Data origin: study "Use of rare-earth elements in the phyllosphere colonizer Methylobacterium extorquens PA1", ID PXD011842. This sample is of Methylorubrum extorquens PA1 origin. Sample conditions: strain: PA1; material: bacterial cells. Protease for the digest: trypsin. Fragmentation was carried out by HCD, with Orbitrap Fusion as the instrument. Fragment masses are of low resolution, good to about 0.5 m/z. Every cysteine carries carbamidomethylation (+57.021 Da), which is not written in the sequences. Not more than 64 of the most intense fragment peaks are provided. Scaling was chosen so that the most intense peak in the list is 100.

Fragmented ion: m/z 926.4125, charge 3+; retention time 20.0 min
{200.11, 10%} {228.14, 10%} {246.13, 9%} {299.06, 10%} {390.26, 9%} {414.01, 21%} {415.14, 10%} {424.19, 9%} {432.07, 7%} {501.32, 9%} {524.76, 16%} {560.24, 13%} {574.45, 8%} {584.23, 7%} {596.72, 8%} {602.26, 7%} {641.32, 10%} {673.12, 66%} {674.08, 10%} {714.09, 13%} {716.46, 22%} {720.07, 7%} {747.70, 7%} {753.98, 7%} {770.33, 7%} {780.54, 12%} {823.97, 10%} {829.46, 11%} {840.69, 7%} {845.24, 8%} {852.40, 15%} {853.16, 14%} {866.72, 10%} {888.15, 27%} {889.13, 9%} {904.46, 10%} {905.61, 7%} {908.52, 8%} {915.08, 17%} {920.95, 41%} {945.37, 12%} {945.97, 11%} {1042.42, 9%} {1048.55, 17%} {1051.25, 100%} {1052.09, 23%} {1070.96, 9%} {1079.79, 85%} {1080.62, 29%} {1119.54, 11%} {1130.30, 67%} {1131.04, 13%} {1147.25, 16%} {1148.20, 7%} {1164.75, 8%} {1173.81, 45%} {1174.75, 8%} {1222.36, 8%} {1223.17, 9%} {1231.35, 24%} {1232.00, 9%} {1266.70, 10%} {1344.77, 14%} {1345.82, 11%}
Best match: SGTADSTGPNDAGSGASPGAAGSGPTSGDKSR, probability 99%
Mods: none | Calculated mass: 2776.2132 Da | Explained intensity: 63% | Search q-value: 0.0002 | Source protein: Lipoprotein (BK022_19485, A0A1S1P2C3) | Protein positions: 32-63 | Protein's organism: Methylorubrum extorquens | Precursor neutral mass: 2776.216 Da
Fragment ions: 390.26 [y3 +KSR]; 424.19 [y8++]; 904.46 [y9 +G]; 1048.55 [y11 +GS]; 524.76 [y11++]; 1119.54 [y12 +A]; 560.24 [y12++]; 1344.77 [y15 +PGA]; 673.12 [y15++]; 716.46 [y16++ +S]; 780.54 [y18++ +GA]; 823.97 [y19++ +S]; 852.40 [y20++ +G]; 888.15 [y21++ +A]; 945.37 [y22++ +D]; 1051.25 [y24++ +PN]; 1079.79 [y25++ +G]; 720.07 [y25+++]; 1130.30 [y26++ +T]; 753.98 [y26+++]; 1173.81 [y27++ +S]; 1231.35 [y28++ +D]; 1266.70 [y29++ +A]; 246.13 [b3 +SGT]; 432.07 [b5 +AD]; 829.46 [y8-H2O]; 1164.75 [y27-H2O++]; 228.14 [b3-H2O]; 299.06 [b4-H2O]; 602.26 [b7-H2O]; 905.61 [y9 M+1]